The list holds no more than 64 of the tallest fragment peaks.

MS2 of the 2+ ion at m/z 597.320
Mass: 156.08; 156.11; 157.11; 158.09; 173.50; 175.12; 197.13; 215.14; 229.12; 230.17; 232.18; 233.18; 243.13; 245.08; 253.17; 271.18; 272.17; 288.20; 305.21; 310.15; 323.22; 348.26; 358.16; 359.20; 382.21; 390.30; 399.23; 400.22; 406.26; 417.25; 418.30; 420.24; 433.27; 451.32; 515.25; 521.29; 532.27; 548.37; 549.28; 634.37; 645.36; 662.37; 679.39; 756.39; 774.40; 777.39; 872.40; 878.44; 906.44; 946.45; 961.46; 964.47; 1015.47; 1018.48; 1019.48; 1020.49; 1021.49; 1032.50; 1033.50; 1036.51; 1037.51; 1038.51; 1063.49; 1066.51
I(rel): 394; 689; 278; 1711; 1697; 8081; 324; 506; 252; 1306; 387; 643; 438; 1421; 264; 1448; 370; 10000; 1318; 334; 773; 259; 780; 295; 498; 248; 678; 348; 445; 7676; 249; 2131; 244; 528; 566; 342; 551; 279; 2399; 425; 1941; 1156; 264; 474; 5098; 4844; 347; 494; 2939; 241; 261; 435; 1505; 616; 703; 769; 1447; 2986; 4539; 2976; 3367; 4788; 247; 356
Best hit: [TMTpro]-DELDELR
Conf.: leaning
Lower-ranked matches: [TMTpro]-DEIDELR (doubtful); [TMTpro]-DELDEIR (doubtful)
Measured neutral mass: 1192.625 Da
Peak annotations for the first candidate:
- y2, 288.20
- y1, 175.12
- y3, 417.25
- y6, 774.40
- b4, 777.39
- b5, 906.44
- b2, 549.28
- b1, 420.24
- y5, 645.36
- y1-NH3, 158.09
- y2-NH3, 271.18
- int(DE), 245.08
- cleaved tag, 305.21
- b3, 662.37
- int(ELD), 358.16
- y3-H2O, 399.23
- y4-NH3, 515.25
- y4, 532.27
- int(EL-CO), 215.14
- a5, 878.44
- y6-H2O, 756.39
- int(EL), 243.13
- a3, 634.37
- y3-NH3, 400.22
- a2, 521.29
- y1-H2O, 157.11
- int(LD), 229.12

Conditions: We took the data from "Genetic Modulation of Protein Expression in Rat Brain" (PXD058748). The sample was taken from Rattus norvegicus. Experimental condition: material: whole brain. Proteolysis: trypsin. The mass spectrometer used was Orbitrap Fusion, with HCD as the fragmentation method.